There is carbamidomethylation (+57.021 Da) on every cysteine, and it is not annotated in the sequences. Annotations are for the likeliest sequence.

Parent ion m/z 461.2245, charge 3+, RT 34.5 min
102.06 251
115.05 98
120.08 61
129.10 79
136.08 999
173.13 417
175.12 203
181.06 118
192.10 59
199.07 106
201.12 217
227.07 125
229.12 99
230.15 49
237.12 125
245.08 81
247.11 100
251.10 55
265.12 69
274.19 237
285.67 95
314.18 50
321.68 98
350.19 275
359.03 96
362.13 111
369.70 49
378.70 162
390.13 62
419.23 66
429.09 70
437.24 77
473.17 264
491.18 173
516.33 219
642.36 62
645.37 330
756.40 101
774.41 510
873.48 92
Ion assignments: y1 +R at 175.12 | y2 +V at 274.19 | y3 +K[GG] at 516.33 | y4 +E at 645.37 | y5 +E at 774.41 | y6 +V at 873.48 | y6 2+ at 437.24 | b2 +ED at 245.08 | y4-H2O 2+ at 314.18 | y5-H2O at 756.40 | y5-H2O 2+ at 378.70 | b2-H2O at 227.07 | b3-H2O at 390.13 | b4-H2O at 491.18 | a1 at 102.06 | TV-CO internal at 173.13 | TV internal at 201.12 | VE internal at 229.12 | YT-CO internal at 237.12 | YT-H2O internal at 247.11 | YT internal at 265.12 | imm(Y) at 136.08
Sequence: EDYTVEEK[GG]VR (0.99)
Mods: a diglycine remnant of ubiquitin on K8 | Monoisotopic mass: 1380.6521 Da | Mass error: -0.3 ppm | Share of listed intensity explained: 72% | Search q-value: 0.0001 | Protein: E3 ubiquitin-protein ligase RNF115 (Rnf115, Q9D0C1) | Residues: 234-243 | Taxon: Mus musculus | Order not shown by the fragments: E1-D2, Y3-T4

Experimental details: The sample comes from Mus musculus. Experimental condition: material: macrophages; treatment: interleukin-4; extract: K-ε-GG ubiquitin remnant peptide enrichment. The proteins underwent trypsin digestion. MS instrument: Q Exactive | fragmentation: HCD.